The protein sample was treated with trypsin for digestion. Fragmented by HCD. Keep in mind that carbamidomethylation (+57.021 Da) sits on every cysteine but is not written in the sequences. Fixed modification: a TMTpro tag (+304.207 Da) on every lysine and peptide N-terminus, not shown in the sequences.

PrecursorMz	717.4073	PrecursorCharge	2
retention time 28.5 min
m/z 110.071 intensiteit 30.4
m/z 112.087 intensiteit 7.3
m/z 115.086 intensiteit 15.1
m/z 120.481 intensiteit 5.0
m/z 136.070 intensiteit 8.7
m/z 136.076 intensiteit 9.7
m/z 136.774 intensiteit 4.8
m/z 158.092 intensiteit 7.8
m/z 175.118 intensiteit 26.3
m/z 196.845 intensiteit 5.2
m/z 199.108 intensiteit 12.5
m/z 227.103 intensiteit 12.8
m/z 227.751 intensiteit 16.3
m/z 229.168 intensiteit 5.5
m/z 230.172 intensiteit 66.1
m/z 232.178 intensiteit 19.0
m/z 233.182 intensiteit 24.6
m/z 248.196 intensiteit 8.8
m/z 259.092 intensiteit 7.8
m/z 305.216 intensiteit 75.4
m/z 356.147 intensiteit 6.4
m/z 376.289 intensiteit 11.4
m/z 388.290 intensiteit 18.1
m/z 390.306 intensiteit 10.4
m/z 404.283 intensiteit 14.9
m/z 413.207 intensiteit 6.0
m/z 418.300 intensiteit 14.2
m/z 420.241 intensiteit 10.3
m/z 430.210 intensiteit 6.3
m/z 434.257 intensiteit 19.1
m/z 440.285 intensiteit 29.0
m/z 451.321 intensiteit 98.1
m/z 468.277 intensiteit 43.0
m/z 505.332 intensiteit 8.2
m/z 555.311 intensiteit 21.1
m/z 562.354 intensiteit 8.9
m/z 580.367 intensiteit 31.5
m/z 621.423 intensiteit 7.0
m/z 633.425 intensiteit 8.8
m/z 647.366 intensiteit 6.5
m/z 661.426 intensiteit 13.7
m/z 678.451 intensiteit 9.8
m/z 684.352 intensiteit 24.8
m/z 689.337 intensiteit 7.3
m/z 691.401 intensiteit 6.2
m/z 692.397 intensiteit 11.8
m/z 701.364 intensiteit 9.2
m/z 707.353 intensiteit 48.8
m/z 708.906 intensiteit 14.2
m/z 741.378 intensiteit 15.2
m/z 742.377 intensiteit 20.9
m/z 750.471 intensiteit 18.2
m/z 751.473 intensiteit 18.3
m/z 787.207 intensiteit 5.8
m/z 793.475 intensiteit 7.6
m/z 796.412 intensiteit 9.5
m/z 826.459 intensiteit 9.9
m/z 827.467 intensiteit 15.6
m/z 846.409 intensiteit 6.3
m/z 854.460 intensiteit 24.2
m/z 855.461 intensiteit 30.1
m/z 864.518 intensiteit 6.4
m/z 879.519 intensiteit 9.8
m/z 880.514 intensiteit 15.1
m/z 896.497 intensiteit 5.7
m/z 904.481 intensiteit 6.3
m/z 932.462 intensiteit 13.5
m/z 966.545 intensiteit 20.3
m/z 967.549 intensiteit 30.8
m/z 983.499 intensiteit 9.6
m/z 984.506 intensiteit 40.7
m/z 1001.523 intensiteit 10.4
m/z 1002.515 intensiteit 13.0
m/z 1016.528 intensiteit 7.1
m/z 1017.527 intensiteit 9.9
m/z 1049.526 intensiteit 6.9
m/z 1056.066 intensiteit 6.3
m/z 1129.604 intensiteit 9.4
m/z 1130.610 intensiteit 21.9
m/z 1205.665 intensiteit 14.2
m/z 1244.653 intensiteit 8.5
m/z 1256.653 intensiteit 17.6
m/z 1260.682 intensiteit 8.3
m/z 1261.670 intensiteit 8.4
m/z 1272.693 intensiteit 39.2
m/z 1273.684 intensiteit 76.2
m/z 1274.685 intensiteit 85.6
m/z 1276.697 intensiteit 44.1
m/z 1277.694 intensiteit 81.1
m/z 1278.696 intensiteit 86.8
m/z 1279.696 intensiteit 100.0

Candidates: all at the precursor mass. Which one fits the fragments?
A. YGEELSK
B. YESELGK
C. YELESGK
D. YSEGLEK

D, YSEGLEK.

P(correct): 98%
Peaks accounted for: imm Y at 136.076, intact tag at 305.216, a1 at 440.285, y1 at 451.321, b1 at 468.277, b2 at 555.311, y2-H2O at 562.354, y2 at 580.367, b3 at 684.352, precursor-NH3^2+ at 708.906, b4 at 741.378, y4 at 750.471, b5 at 854.460, y5 at 879.519, y6 at 966.545, b6 at 983.499